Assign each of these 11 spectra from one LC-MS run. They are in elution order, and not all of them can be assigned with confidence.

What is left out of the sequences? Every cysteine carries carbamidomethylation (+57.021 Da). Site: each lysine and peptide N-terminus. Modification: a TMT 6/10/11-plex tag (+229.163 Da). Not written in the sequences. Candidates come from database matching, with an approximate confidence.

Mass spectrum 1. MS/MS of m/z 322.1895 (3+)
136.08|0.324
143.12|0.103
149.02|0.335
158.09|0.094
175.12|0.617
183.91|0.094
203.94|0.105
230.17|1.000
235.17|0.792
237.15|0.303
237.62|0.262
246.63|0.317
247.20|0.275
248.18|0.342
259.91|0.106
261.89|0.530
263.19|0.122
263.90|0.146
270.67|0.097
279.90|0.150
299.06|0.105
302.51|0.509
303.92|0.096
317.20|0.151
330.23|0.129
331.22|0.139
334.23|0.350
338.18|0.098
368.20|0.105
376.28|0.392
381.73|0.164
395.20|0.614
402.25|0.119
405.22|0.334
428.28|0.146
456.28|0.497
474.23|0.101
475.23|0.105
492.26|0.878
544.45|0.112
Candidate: no peptide assigned

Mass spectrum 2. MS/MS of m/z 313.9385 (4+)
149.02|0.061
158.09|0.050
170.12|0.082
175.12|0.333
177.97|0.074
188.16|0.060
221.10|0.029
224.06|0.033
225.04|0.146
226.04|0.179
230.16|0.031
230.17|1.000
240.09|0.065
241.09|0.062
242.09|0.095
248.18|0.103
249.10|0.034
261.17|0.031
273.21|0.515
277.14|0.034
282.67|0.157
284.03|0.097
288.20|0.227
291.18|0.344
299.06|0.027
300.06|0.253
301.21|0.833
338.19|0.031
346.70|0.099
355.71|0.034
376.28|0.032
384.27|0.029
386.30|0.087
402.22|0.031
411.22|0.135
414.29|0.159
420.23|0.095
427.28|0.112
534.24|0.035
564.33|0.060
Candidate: ALEEHRLR (good)
Mass error: -0.1 ppm
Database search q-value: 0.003
Protein match: Translation initiation factor eIF2B subunit epsilon (EIF2B5, Q13144)
Order not fixed by the main ion series: H5-R6
Marked peaks: 175.12 [y1+], 288.20 [y2+], 291.18 [y4++], 355.71 [y5++], 420.23 [y6++], 301.21 [b1+], 414.29 [b2+], 158.09 [y1-NH3+], 427.28 [y3-NH3+], 564.33 [y4-NH3+], 282.67 [y4-NH3++], 346.70 [y5-H2O++], 411.22 [y6-H2O++], 273.21 [a1+], 386.30 [a2+], 230.17 [cleaved tag]

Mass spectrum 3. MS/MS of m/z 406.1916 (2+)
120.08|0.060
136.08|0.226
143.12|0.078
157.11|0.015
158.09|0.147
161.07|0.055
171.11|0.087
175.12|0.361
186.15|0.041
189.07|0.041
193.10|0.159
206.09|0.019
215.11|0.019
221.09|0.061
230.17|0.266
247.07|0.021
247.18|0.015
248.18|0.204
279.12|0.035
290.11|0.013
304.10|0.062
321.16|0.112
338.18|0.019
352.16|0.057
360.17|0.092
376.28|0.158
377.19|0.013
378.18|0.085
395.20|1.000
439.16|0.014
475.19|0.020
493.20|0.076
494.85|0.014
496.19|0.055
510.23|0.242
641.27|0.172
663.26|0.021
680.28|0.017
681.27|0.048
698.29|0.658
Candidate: unknown

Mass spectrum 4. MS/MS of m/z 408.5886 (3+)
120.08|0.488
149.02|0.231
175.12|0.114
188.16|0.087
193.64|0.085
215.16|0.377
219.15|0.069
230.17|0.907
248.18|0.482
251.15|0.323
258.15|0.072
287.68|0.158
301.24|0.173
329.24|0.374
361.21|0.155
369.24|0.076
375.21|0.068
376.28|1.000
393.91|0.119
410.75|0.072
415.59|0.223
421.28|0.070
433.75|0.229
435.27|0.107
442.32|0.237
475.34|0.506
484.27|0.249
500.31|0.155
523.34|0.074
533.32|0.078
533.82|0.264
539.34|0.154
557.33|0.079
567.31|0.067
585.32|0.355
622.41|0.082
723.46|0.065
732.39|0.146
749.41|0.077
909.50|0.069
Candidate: none found

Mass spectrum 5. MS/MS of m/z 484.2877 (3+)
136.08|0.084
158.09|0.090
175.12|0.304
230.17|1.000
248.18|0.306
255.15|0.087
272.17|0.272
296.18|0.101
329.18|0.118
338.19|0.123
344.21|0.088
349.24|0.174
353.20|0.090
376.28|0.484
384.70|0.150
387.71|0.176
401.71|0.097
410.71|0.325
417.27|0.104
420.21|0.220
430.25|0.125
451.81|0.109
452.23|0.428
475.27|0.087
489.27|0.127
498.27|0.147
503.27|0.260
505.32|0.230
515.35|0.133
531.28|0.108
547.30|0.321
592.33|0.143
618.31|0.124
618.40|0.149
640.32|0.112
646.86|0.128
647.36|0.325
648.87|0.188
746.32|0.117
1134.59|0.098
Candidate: VCESTLRK (tentative)
Marked peaks: 376.28 [y1+], 417.27 [y5++], 489.27 [b2+], 618.31 [b3+], 515.35 [y2-NH3+], 230.17 [cleaved tag]

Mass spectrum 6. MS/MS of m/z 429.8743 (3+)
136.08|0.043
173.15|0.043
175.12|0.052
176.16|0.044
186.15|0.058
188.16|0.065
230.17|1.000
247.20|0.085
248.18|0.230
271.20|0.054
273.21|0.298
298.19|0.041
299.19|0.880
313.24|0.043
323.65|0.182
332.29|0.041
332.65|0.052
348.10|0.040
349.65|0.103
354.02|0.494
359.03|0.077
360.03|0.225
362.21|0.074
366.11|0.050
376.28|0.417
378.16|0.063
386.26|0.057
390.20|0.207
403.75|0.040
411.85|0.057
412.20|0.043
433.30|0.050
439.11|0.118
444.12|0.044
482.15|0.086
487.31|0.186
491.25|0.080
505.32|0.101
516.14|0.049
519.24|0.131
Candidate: no confident match

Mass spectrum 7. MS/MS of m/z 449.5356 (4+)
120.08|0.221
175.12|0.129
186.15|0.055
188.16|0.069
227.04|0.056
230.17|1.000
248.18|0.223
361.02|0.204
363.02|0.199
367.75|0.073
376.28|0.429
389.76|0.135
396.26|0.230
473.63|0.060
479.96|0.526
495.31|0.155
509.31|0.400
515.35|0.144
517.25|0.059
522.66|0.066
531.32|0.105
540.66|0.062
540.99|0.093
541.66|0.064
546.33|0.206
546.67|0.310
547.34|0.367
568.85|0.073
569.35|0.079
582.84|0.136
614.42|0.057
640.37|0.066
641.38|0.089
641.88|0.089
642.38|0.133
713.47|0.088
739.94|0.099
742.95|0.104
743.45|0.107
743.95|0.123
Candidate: FKGPEFVRK (good)
Mass error: +0.5 ppm
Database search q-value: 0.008
Protein match: Serrate RNA effector molecule homolog (SRRT, Q9BXP5)
Order not fixed by the main ion series: P4-E5, V7-R8
Marked peaks: 376.28 [y1+], 389.76 [y4++], 531.32 [y7++], 473.63 [y8+++], 367.75 [b2++], 396.26 [b3++], 509.31 [b5++], 582.84 [b6++], 515.35 [y2-NH3+], 614.42 [y3-NH3+], 641.38 [internal-KGPE], 120.08 [Imm-F], 230.17 [cleaved tag]

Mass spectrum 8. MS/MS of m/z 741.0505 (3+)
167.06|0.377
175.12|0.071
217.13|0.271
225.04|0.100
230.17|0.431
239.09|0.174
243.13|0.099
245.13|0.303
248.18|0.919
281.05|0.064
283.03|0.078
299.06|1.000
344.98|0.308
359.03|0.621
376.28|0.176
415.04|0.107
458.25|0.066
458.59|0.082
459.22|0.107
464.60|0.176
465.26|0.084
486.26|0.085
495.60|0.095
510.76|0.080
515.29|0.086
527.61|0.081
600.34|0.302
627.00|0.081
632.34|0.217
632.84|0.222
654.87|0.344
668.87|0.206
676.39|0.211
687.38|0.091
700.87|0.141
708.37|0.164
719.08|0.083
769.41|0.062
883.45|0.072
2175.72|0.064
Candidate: unassigned

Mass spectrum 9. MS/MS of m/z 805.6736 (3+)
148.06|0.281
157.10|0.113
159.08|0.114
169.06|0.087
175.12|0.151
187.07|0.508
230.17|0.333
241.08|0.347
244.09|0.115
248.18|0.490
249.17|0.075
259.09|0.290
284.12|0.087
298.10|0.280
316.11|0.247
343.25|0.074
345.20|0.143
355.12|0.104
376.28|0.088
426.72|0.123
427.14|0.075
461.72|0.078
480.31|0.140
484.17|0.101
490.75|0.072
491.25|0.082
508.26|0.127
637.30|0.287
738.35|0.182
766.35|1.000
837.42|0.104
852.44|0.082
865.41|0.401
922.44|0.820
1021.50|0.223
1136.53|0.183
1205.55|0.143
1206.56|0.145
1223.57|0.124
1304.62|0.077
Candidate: unknown

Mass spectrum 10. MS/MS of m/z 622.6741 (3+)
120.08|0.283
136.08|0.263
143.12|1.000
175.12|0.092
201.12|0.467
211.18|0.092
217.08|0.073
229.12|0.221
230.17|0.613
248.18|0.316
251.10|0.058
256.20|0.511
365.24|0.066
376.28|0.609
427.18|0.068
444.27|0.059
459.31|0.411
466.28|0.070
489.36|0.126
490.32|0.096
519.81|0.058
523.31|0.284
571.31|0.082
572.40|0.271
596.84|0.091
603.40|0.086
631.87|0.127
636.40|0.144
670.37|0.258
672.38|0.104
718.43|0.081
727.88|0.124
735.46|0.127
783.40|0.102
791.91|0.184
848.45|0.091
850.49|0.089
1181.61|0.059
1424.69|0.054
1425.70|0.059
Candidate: unknown

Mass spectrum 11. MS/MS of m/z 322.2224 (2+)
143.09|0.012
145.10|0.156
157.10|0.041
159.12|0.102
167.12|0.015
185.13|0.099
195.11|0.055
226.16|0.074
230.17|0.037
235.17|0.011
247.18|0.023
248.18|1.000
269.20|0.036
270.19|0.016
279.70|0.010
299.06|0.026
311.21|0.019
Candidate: none found

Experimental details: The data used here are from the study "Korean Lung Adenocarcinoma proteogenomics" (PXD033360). The analysed material came from Homo sapiens. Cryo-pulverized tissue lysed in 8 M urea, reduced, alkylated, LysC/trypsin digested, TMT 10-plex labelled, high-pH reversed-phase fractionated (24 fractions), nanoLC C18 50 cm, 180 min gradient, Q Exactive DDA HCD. Experimental condition: material: lung tissue; clinical group: never-smoker lung adenocarcinoma without EGFR or ALK alteration; extract: tryptic peptides, high-pH reversed-phase fraction, global proteome; fraction: 5. Proteolysis was carried out with trypsin. Tandem mass spectra were obtained on Q Exactive by means of HCD fragmentation.